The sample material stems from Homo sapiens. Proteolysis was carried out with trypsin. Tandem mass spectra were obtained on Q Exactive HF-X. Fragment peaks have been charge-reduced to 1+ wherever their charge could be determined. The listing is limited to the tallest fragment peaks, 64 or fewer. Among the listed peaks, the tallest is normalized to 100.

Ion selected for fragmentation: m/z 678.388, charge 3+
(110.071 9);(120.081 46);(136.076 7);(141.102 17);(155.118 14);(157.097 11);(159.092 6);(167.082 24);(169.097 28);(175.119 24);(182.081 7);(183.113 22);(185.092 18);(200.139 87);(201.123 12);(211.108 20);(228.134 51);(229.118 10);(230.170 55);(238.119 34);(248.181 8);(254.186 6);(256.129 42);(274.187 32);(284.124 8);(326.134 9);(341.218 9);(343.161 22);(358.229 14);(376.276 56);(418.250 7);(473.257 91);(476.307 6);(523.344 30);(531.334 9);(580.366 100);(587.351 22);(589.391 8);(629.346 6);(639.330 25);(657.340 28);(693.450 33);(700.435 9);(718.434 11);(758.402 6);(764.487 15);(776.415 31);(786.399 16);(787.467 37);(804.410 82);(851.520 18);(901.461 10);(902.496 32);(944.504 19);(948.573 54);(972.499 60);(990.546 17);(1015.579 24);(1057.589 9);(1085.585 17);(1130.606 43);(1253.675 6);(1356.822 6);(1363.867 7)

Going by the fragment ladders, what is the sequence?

Neutral precursor mass: 2032.142 Da, from m/z 678.388 at charge 3+.

Here is the y series, read from the C-terminus and starting from water plus a proton (19.018):
y1 376.276: +357.258 = K(+229.16)
y2 523.344: +147.068 = F
y3 580.366: +57.022 = G
y4 693.450: +113.084 = L/I
y5 764.487: +71.037 = A
y6 851.520: +87.033 = S
y7 948.573: +97.053 = P
Beyond the last y ion, up to the whole peptide (MH+): 1084.58 = an unassigned stretch

b-ion series, N-terminus onward, starting at 1.007 (a proton):
b1 358.229: +357.222 = Q with the terminal +229.16
b2 473.257: +115.028 = D
b4 657.340: +184.083 = perhaps P + S (order unknown)
b5 804.410: +147.070 = F
b6 901.461: +97.051 = P
b7 972.499: +71.038 = A
b8 1085.585: +113.086 = L/I

The steps fix [+229.1629]-QD[184.083]FPALPSALGFK[+229.1629], where a mass stands for residues that they leave open. L is written for L/I.

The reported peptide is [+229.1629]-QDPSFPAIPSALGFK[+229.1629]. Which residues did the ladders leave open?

184.083 = PS (calculated 184.085)
Its calculated mass is 2032.140 Da, and the precursor gives 2032.142.

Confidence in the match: 0.99
Peaks accounted for: y3 = 580.366, b2 = 473.257, b5 = 804.410, b7 = 972.499, y1 = 376.276, tag ion = 230.170, y7 = 948.573, imm(F) = 120.081, PSA internal = 256.129, PSA-H2O internal = 238.119, y4 = 693.450, a5 = 776.415, y2 = 523.344, PA internal = 169.097, b4 = 657.340, b4-H2O = 639.330, PS-H2O internal = 167.082, a7 = 944.504, y6 = 851.520, PS internal = 185.092, b8 = 1085.585, PA-CO internal = 141.102, b5-H2O = 786.399, y5 = 764.487, b1 = 358.229, PS-CO internal = 157.097, b6 = 901.461, a8 = 1057.589, y8^2+ = 531.334, a4 = 629.346